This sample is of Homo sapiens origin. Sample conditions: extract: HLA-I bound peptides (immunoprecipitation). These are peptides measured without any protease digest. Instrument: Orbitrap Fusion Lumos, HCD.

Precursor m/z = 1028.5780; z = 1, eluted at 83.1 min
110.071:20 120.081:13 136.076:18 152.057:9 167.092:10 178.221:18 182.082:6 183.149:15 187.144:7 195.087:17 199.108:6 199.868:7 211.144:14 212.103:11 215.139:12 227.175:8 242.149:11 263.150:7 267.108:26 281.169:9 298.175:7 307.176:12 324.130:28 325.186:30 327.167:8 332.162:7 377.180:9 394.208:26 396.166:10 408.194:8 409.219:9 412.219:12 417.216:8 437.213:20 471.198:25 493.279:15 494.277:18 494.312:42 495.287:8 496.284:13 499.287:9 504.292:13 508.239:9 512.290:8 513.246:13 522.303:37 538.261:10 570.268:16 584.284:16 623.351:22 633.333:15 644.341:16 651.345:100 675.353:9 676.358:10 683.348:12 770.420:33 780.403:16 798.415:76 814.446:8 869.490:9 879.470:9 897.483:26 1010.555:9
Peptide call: TLLGHEFVL
Conf.: 99%
Next best: none found
Precursor error: +0.5 ppm | Matched intensity: 54% | Bonds covered: 6 of 8 | Neutral mass: 1027.571 Da | Order not fixed by the main ion series: T1-L2, L3-G4
Annotated peaks: [(644.341, "y5"), (814.446, "y7"), (215.139, "b2"), (522.303, "b5"), (651.345, "b6"), (798.415, "b7"), (897.483, "b8"), (683.348, "y6-H2O"), (504.292, "b5-H2O"), (633.333, "b6-H2O"), (780.403, "b7-H2O"), (879.470, "b8-H2O"), (187.144, "a2"), (494.312, "a5"), (623.351, "a6"), (770.420, "a7"), (869.490, "a8"), (324.130, "GHE internal"), (437.213, "LGHE internal"), (471.198, "GHEF internal"), (513.246, "HEFV internal"), (110.071, "immonium H"), (120.081, "immonium F")]